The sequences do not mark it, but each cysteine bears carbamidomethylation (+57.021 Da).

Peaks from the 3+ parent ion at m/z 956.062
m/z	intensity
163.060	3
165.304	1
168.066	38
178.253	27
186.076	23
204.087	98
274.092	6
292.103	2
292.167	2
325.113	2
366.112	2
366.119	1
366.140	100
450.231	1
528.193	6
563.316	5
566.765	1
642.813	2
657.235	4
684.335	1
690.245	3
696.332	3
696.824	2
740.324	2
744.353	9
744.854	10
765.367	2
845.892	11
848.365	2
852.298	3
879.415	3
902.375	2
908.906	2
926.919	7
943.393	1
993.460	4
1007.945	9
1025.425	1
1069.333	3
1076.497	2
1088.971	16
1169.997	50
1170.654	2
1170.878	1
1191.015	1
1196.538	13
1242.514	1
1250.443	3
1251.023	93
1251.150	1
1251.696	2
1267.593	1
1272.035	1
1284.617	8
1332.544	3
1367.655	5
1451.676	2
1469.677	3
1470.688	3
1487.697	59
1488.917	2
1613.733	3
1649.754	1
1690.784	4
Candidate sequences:
1. YKNNSDISSTR plus an N-glycan near 1582 Da; its composition is open | 0.90
Annotation: 450.231 (y(4)) | 563.316 (y(5)) | 765.367 (y(7)) | 879.415 (y(8)) | 993.460 (y(9)) | 292.167 (b(2)) | 168.066 (HexNAc-2H2O oxonium) | 186.076 (HexNAc-H2O oxonium) | 204.087 (HexNAc oxonium) | 366.140 (HexHexNAc oxonium) | 528.193 (Hex2HexNAc oxonium) | 642.813 (Y0^2+) | 744.353 (Y1^2+) | 845.892 (Y2^2+) | 926.919 (Y3^2+) | 1007.945 (Y4^2+) | 1088.971 (Y5^2+) | 1284.617 (Y0) | 1487.697 (Y1) | 1690.784 (Y2) | 744.854 (Y1^2+ iso1)

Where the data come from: The sample derives from Homo sapiens. The peptides result from digestion with trypsin. The spectra come from Orbitrap Fusion Lumos, and fragmentation was by HCD.